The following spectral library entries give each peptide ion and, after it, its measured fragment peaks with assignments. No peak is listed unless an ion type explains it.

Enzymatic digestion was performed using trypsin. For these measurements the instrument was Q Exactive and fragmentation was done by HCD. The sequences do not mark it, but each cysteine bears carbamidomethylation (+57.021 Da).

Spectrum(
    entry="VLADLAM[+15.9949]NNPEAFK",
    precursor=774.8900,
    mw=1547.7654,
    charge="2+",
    ms2=[(120.081,10,"immonium F"),(129.102,12,"y1-H2O+"),(130.086,8,"y1-NH3+"),(147.113,30,"y1+"),(185.128,9,"internal-LA"),(185.164,97,"a2+"),(201.123,11,"internal-DL-CO"),(213.159,89,"b2+"),(229.118,6,"internal-DL"),(284.196,19,"b3+"),(294.181,22,"y2+"),(298.139,6,"internal-PEA"),(300.155,57,"internal-LAD"),(365.218,20,"y3+"),(371.191,11,"internal-ADLA"),(399.224,39,"b4+"),(413.239,8,"internal-LADL"),(447.163,6,"internal-AM[+15.9949]NN"),(483.720,6,"y8++"),(519.238,6,"y9++"),(573.300,7,"y5-H2O+"),(591.315,100,"y5+"),(705.355,19,"y6+"),(819.398,33,"y7+"),(966.431,38,"y8+"),(1037.474,54,"y9+"),(1150.549,8,"y10+"),(1201.584,20,"y11-CH4SO+"),(1336.618,38,"y12+")]
)
Conf.: 99%

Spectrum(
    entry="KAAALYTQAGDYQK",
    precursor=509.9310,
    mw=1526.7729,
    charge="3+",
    ms2=[(129.066,7,"internal-AG"),(129.102,25,"y1-H2O+"),(130.086,10,"y1-NH3+"),(136.075,100,"immonium Y"),(143.081,4,"internal-AA"),(147.112,13,"y1+"),(157.133,4,"internal-AL-CO"),(185.128,5,"internal-AL"),(212.102,8,"internal-TQ-H2O"),(214.118,12,"internal-AAA"),(230.113,9,"internal-TQ"),(244.092,6,"internal-AGD"),(256.164,5,"internal-AAL"),(257.161,8,"y2-H2O+"),(258.144,11,"y2-NH3+"),(271.175,7,"b3+"),(275.170,9,"y2+"),(292.129,11,"internal-YQ"),(327.202,6,"internal-AAAL"),(336.115,4,"internal-GDY"),(342.212,8,"b4+"),(351.201,9,"b7-H2O++"),(360.208,5,"b7++"),(396.187,11,"y7-H2O++"),(427.301,12,"a5+"),(438.229,20,"y3+"),(455.297,53,"b5+"),(464.178,5,"internal-GDYQ"),(553.259,7,"y4+"),(590.364,6,"a6+"),(610.281,43,"y5+"),(618.360,33,"b6+"),(681.318,58,"y6+"),(701.394,7,"b7-H2O+"),(719.404,9,"b7+"),(792.347,18,"y7-NH3+"),(809.378,11,"y7+"),(847.466,6,"b8+"),(910.424,8,"y8+"),(1055.484,5,"y9-H2O+")]
)
Conf.: 99%